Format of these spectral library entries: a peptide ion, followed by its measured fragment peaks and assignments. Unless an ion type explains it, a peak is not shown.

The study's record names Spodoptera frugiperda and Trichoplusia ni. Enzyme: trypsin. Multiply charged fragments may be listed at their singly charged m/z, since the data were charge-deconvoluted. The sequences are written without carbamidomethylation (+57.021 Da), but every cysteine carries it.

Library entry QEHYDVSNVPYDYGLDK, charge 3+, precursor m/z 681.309
970.453 <999> (y8)
956.376 <313> (b8-NH3)
595.310 <306> (y5)
376.150 <266> (internal PYD)
136.076 <261> (Y immonium)
873.400 <256> (y7)
710.336 <236> (y6)
656.233 <223> (b5-NH3)
973.400 <222> (b8)
772.324 <220> (b6)
233.129 <211> (internal PY-CO)
110.072 <199> (H immonium)
432.246 <192> (y4)
673.255 <191> (b5)
841.346 <189> (b7-H2O)
262.141 <187> (y2)
147.113 <185> (y1)
129.102 <159> (y1-H2O)
755.301 <121> (b6-NH3)
130.087 <117> (y1-NH3)
955.390 <113> (b8-H2O)
395.168 <101> (b3)
655.248 <100> (b5-H2O)
744.330 <99> (a6)
859.358 <91> (b7)
378.140 <91> (b3-NH3)
202.083 <89> (internal SN)
449.205 <87> (internal DYGL)
261.124 <82> (internal PY)
336.119 <79> (internal DYG)
375.224 <73> (y3)
416.156 <69> (internal HYD)
596.233 <66> (internal PYDYG)
541.207 <66> (b4-NH3)
279.098 <65> (internal YD)
1055.452 <60> (b9-NH3)
Match probability: 0.99